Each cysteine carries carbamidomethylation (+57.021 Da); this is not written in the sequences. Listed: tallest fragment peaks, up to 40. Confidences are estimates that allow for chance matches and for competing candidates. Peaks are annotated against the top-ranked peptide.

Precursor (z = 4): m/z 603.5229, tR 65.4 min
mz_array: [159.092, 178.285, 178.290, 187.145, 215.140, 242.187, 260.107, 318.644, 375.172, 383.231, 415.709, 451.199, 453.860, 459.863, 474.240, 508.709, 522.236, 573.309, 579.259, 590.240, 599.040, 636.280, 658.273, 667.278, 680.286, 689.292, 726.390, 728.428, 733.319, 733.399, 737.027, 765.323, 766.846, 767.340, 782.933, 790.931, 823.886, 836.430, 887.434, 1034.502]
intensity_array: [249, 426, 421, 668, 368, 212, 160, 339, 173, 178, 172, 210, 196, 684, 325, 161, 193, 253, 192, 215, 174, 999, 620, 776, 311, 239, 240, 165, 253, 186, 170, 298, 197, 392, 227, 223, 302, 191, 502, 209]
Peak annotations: a(2) 187.145, b(2) 215.140, internal-CV 260.107, y(6)²⁺ 318.644, b(3) 375.172, y(3) 451.199, b(4) 474.240, y(10)²⁺ 508.709, y(4) 522.236, b(5) 573.309, y(5) 579.259, y(11)²⁺ 590.240, y(6) 636.280, y(13)-H2O²⁺ 680.286, y(13)²⁺ 689.292, b(8) 887.434, b(9) 1034.502
Best candidate: TLCVVQEGFPTYGGLEGGAM[+15.9949]ER, carrying an aluminium ion in place of three protons (+23.958 Da) at an undetermined site, probable, 90%
Protein match: Tryptophanase (tnaA, Q8XB34)
Protein positions: 296-317
Precursor neutral mass: 2410.062 Da

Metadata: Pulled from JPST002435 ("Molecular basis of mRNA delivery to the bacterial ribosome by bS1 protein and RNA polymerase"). The sample is from Escherichia coli. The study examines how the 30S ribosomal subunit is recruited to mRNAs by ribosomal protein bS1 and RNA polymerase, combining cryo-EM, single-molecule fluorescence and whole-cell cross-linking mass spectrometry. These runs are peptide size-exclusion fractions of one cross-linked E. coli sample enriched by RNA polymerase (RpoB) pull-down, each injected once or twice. Conditions of this sample: fraction: peptide SEC fraction 8. The protease here was trypsin. Recorded with HCD fragmentation (instrument: Orbitrap Fusion Lumos).